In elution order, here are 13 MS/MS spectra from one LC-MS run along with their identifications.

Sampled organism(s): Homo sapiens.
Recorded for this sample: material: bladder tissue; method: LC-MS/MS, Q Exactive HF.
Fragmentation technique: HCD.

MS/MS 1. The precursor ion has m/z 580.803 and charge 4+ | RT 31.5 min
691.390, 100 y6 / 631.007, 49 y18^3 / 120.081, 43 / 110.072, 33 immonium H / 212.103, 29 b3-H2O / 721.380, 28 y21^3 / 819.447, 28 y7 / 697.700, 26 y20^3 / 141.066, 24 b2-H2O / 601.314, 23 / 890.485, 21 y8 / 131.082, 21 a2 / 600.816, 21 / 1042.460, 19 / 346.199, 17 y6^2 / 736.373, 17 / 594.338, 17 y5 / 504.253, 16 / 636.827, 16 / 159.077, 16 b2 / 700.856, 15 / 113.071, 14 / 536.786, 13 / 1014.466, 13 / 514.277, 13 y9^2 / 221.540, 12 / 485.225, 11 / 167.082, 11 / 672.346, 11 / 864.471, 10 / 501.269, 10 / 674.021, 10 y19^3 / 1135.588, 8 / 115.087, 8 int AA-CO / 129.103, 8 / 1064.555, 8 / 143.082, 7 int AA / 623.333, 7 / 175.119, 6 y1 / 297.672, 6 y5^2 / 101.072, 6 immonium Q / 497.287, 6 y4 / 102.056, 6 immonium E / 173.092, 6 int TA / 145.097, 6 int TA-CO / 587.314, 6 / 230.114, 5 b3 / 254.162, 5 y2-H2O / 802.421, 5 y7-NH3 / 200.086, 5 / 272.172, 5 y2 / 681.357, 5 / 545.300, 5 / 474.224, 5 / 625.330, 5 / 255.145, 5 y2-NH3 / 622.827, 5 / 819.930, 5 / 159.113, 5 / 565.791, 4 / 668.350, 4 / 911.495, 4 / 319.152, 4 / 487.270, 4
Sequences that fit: {"GTAAEPRPGAGSLQHAQPPPQPR": "99%"}

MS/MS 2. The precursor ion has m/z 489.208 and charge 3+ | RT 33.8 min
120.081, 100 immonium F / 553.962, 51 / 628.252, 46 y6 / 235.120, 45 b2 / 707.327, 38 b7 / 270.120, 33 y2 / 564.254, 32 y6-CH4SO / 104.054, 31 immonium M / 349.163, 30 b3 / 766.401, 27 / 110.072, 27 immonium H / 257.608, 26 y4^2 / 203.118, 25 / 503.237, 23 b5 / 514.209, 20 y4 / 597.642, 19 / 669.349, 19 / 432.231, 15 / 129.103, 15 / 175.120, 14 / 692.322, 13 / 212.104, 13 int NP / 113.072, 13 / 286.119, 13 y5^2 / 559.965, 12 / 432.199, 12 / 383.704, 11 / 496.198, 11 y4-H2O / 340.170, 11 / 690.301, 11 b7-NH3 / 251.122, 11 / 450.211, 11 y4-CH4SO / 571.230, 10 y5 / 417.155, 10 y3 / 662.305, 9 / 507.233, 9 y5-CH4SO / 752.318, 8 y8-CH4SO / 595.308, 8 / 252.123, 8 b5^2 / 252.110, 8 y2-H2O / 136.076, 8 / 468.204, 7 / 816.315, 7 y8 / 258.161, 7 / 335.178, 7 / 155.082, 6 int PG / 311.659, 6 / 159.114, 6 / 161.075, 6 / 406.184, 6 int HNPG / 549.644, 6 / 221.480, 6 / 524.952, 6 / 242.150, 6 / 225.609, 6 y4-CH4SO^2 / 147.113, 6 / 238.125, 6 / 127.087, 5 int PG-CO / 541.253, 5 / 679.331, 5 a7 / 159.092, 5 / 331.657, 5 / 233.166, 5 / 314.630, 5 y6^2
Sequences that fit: {"PHNPGFGMGGPM[Oxidation]HN": "99%"}

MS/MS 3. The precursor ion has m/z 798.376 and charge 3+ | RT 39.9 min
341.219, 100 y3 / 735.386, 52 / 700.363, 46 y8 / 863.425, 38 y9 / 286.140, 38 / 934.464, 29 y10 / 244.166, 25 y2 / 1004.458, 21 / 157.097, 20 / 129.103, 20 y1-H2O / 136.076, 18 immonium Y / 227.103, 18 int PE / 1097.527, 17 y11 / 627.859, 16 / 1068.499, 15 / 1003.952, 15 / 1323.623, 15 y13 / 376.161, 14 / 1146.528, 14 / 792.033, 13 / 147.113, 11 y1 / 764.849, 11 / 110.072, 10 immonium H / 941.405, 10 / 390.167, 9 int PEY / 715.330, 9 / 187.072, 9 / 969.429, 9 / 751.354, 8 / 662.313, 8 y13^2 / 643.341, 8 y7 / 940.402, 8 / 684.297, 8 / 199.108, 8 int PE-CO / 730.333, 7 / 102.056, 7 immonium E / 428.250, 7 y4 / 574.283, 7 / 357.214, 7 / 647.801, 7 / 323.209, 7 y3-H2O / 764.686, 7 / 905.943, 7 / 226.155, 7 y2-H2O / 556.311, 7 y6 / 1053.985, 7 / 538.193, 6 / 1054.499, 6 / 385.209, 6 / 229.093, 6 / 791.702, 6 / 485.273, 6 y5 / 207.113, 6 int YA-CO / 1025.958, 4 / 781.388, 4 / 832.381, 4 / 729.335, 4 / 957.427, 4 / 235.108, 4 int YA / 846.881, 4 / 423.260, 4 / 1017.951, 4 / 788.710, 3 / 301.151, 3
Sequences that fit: {"[Acetyl]-EVC[Carbamidomethyl]HITC[Carbamidomethyl]KPEYAYGSAGSPPK": "90%"}

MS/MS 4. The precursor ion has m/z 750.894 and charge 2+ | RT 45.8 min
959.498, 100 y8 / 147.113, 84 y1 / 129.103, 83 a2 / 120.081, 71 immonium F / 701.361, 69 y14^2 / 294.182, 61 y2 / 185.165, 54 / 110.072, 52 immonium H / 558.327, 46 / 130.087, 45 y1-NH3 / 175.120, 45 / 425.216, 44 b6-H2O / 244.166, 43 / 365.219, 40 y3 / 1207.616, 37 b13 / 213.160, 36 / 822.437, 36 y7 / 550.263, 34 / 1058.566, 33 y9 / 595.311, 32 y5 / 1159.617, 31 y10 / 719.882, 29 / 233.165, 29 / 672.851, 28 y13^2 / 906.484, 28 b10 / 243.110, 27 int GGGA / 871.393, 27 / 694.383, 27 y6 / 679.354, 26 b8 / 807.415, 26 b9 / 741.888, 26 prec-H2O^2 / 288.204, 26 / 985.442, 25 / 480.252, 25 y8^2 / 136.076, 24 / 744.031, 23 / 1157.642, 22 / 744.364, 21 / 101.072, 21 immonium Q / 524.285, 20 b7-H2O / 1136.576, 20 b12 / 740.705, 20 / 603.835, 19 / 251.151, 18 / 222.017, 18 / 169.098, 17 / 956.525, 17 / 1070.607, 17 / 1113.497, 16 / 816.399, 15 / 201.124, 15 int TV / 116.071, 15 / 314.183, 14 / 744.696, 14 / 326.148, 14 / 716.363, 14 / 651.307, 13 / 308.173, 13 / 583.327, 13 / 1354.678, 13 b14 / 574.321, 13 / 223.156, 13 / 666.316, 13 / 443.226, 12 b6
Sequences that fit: {"VGGGATVHQVTEAFK": "99%"}

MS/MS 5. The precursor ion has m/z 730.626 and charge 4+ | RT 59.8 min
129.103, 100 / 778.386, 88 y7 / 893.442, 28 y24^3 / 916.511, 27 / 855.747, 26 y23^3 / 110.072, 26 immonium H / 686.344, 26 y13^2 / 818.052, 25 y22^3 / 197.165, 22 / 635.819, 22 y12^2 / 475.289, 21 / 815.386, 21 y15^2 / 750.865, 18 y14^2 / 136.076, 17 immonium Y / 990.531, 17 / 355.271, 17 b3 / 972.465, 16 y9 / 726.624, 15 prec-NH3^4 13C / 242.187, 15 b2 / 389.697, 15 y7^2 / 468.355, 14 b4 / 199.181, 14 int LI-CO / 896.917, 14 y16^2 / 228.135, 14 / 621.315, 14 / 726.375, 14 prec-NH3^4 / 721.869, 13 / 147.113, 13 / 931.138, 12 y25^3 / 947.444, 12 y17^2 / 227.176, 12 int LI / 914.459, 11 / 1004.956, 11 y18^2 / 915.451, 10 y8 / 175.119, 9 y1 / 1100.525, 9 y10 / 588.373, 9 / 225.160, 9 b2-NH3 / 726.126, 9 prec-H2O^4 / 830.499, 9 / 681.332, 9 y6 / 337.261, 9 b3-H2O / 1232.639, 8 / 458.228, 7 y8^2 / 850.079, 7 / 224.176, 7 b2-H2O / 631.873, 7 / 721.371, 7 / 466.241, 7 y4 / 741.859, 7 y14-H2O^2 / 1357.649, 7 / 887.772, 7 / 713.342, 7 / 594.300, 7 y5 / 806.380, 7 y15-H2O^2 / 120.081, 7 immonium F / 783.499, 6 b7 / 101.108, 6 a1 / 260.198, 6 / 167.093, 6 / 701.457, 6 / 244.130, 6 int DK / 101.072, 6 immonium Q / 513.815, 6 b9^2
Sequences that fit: {"KLILSLDKDTYEETGLQGHPSQFSGR": "99%"}

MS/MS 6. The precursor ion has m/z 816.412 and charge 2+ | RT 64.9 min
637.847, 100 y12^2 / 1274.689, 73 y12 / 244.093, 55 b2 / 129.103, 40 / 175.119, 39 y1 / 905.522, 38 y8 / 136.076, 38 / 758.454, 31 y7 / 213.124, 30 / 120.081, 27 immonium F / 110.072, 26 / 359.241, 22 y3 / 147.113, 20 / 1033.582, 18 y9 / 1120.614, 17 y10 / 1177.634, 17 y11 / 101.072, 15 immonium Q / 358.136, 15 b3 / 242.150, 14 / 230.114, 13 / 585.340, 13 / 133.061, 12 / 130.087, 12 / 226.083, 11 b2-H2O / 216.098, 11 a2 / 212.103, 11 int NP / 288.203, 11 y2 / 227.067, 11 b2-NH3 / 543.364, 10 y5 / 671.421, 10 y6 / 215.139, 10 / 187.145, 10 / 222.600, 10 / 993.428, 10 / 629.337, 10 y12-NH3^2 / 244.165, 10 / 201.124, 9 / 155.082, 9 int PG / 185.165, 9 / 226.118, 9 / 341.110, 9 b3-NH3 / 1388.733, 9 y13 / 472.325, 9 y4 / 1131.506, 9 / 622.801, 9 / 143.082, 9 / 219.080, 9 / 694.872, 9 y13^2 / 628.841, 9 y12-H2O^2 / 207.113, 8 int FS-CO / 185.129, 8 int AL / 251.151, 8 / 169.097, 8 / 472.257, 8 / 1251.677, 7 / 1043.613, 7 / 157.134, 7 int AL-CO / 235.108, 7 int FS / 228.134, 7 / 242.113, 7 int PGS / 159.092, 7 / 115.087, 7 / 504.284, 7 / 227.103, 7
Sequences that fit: {"DQNPGSQFSQALAIR": "99%"}

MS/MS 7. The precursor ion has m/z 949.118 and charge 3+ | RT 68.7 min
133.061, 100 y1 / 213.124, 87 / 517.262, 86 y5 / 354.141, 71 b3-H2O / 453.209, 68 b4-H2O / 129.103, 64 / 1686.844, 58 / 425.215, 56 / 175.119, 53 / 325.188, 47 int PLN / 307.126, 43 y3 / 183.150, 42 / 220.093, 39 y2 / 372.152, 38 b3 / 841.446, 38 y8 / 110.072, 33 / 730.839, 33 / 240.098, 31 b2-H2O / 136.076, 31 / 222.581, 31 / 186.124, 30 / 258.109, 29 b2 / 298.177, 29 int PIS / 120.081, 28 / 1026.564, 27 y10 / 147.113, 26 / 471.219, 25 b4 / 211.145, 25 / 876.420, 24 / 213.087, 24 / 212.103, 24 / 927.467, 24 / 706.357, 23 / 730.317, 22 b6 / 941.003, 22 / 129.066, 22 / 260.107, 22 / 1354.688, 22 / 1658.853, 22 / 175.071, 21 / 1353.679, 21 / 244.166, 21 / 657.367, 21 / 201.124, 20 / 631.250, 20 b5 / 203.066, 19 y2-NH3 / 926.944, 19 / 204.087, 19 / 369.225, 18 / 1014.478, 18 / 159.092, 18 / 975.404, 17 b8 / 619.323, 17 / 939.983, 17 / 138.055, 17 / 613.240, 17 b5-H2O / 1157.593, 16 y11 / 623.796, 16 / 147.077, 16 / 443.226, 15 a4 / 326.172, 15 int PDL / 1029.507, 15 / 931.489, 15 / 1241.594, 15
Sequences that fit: {"EQNVC[Carbamidomethyl]VMNPDLTGQTMGKPLNPISSN selected as M+1": "90%"}

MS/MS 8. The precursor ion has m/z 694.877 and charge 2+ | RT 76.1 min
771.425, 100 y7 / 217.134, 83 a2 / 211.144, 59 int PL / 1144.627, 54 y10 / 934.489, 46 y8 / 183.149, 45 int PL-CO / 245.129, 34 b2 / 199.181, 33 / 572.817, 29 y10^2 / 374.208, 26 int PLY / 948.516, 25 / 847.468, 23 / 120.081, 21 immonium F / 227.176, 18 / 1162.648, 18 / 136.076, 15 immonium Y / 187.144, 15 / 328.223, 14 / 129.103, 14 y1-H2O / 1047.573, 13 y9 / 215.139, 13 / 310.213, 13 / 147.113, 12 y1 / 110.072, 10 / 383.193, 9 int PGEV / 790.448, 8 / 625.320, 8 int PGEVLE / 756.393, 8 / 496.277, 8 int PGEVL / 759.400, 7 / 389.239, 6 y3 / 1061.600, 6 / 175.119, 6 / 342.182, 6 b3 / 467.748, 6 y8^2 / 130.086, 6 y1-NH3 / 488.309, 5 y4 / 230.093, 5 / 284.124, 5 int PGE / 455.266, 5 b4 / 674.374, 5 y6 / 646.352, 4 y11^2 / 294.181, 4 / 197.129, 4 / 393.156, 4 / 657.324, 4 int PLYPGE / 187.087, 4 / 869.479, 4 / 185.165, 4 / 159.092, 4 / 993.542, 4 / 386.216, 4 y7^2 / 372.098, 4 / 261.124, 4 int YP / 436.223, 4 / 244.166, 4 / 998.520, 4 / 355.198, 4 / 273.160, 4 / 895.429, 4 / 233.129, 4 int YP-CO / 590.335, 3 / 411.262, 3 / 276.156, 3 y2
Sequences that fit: {"PFPLYPGEVLEK": "99%"}

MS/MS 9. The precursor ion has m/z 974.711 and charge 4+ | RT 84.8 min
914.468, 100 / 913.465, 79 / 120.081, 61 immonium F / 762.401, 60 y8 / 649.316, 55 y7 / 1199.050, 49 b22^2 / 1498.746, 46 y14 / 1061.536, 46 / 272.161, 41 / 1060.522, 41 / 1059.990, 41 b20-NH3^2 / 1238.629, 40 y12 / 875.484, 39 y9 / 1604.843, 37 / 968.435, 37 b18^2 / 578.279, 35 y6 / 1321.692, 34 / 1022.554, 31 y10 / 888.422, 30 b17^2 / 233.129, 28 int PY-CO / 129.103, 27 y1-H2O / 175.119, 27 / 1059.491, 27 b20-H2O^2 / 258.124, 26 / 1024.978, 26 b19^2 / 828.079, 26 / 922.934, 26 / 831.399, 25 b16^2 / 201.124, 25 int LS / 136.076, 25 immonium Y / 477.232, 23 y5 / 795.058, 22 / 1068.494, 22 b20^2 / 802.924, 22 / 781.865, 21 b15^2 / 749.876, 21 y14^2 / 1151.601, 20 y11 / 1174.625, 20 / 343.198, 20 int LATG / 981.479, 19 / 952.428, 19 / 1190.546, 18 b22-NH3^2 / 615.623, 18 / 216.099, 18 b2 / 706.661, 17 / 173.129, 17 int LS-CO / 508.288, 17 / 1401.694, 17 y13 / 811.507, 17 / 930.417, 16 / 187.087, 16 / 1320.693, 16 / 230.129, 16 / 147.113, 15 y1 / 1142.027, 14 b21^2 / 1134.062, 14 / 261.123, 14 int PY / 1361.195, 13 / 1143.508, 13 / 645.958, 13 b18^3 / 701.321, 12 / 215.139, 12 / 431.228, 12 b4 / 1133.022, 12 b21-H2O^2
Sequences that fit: {"NTSKPSHSVDAHTAEVNC[Carbamidomethyl]LSFNPYSEFILATGSADK selected as M+1": "90%"}

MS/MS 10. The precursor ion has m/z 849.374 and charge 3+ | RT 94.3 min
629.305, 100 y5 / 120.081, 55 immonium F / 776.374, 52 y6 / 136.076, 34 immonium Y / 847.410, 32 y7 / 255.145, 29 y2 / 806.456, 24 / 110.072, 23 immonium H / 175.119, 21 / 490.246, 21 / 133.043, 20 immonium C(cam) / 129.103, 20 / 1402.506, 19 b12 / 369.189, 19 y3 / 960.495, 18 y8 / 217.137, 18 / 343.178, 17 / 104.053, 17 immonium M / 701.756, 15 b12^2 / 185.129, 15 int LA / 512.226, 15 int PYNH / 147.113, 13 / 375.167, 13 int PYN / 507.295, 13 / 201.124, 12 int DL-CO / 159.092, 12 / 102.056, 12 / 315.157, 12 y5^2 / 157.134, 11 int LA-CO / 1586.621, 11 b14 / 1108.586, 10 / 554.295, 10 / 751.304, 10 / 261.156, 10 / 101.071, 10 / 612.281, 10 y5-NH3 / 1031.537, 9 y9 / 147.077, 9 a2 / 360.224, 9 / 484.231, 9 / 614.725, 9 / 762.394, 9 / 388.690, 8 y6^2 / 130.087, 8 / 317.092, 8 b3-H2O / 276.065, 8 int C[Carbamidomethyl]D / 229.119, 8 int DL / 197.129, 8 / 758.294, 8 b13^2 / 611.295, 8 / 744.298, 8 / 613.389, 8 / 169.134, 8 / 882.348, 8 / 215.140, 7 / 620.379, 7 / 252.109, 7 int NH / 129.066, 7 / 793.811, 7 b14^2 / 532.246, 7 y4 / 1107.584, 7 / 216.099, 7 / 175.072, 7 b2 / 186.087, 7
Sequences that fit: {"SSC[Carbamidomethyl]DAMATHYYDLALAFPYNHV": "90%"}

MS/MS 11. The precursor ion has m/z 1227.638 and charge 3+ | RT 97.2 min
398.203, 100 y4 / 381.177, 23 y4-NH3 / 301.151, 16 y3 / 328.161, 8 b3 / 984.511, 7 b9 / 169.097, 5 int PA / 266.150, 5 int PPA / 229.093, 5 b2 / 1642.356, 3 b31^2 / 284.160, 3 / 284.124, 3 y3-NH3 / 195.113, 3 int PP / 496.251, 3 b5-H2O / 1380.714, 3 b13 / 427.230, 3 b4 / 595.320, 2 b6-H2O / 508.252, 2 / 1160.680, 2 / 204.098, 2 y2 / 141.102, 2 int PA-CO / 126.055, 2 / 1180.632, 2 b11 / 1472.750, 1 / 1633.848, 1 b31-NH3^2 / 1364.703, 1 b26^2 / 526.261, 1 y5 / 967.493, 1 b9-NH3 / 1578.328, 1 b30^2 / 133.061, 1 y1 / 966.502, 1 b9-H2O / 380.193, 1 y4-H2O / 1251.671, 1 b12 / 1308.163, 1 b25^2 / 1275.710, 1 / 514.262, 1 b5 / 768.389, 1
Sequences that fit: {"NNVVSVNKEPVAEPDIMATN[Deamidated]GVVHVITNVLQPPAN": "90%"}

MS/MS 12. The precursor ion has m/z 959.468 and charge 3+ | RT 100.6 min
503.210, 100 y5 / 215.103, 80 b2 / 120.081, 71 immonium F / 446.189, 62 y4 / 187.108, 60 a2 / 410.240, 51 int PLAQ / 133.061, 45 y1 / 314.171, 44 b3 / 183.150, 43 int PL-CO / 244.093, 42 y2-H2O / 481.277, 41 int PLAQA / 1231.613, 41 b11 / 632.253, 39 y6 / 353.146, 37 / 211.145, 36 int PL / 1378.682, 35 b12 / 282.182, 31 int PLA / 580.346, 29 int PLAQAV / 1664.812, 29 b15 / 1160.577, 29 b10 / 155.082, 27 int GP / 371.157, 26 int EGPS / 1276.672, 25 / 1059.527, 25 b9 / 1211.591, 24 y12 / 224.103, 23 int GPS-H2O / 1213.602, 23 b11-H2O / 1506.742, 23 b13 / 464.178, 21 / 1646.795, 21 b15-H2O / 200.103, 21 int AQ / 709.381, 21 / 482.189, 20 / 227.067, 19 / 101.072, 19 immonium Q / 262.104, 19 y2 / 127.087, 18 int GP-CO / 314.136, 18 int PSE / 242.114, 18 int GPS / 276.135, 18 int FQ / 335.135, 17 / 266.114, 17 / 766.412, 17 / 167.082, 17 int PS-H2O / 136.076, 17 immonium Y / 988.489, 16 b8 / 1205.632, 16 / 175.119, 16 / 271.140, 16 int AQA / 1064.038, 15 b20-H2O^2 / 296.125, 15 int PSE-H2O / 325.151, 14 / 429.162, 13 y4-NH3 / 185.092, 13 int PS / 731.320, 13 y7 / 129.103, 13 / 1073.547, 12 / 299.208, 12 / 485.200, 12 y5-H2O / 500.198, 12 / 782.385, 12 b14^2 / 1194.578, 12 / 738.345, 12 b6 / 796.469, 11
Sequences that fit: {"DVVFNYLHATAFQGTPLAQAVEGPSEN selected as M+1": "90%"}

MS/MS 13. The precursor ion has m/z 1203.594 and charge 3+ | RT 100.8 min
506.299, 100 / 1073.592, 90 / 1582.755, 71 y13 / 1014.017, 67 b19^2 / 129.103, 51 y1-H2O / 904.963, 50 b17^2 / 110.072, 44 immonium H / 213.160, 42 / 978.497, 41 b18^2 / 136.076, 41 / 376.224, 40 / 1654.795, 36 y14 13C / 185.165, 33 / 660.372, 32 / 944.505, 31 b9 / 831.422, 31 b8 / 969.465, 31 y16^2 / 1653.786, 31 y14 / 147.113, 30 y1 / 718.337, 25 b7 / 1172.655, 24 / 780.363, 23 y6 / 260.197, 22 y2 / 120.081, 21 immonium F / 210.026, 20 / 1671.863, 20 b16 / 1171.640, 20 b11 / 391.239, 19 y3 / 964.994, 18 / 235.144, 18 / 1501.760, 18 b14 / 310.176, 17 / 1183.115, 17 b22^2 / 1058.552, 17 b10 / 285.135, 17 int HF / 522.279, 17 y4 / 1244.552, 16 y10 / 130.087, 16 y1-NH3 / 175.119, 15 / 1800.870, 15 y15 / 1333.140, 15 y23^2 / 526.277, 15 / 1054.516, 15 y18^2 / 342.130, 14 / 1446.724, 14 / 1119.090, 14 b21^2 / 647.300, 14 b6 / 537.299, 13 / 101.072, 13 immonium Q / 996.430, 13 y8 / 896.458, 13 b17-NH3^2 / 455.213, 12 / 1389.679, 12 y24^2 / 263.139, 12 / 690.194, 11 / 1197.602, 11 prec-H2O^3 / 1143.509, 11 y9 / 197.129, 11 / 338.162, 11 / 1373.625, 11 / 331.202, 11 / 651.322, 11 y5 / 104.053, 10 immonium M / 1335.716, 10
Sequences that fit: {"KSSQSEALLNITNN[Deamidated]GIHFAPLQTFTDEEMMIK": "95%"}